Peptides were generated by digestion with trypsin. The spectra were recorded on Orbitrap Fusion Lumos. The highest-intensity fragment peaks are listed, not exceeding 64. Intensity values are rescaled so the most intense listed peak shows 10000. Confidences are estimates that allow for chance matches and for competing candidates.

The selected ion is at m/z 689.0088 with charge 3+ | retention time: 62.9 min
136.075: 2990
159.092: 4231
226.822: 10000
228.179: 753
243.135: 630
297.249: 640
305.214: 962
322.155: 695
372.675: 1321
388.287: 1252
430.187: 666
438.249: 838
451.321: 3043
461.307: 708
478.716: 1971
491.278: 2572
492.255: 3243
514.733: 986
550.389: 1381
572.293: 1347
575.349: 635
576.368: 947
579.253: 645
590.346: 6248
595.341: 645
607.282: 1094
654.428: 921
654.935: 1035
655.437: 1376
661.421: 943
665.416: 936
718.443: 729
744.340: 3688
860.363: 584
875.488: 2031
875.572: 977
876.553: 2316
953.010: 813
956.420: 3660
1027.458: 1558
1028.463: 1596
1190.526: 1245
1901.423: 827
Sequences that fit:
1) (tmtpro)-GEVVWYAPDHDYGPR (confidence 99%)
PTMs: a TMTpro tag on the N-terminus
Theoretical neutral mass: 2064.0026 Da
Bond coverage: 9 of 14
Order taken from the database: G1-E2, V4-W5, Y12-R15
Annotated peaks: 590.346 b3, 159.092 Imm-W, 744.340 y6, 956.420 y8, 492.255 y4, 136.075 Imm-Y, 491.278 b2, 875.488 b5, 478.716 y8^2+, 1028.463 y9 M+1, 1027.458 y9, 372.675 y6^2+, 1190.526 y10, 607.282 y5, 305.214 cleaved tag, 430.187 y7^2+